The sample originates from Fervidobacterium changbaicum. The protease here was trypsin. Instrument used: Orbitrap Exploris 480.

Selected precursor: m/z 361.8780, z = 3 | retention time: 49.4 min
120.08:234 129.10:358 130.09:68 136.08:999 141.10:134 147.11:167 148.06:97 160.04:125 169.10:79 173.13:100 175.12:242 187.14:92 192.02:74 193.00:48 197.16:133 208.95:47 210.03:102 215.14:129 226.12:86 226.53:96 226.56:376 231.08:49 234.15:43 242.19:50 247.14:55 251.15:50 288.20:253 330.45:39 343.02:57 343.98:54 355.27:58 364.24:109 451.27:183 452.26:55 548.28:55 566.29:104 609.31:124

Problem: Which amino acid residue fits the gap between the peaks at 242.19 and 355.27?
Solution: gap=113.08; residue=leucine or isoleucine (L/I); residue mass=113.08

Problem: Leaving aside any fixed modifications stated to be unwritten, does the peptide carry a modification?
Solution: No modifications to list.

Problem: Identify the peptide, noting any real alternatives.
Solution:
1. KIIYDYLR, probability 0.99

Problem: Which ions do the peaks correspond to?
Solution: 136.08 [Y immonium]; 288.20 [y2]; 175.12 [y1]; 451.27 [y3]; 566.29 [y4]; 355.27 [b3]; 548.28 [y4-H2O]; 242.19 [b2]

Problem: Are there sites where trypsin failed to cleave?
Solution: missed=1; after K1.

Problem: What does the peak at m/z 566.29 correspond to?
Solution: mz=566.29; ion=y4; description=the last 4 residues (DYLR), charge 1+

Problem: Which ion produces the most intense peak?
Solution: It is Y immonium at m/z 136.08: the immonium ion of tyrosine.

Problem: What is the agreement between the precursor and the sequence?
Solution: Calculated m/z 361.8781 implies an error of -0.2 ppm.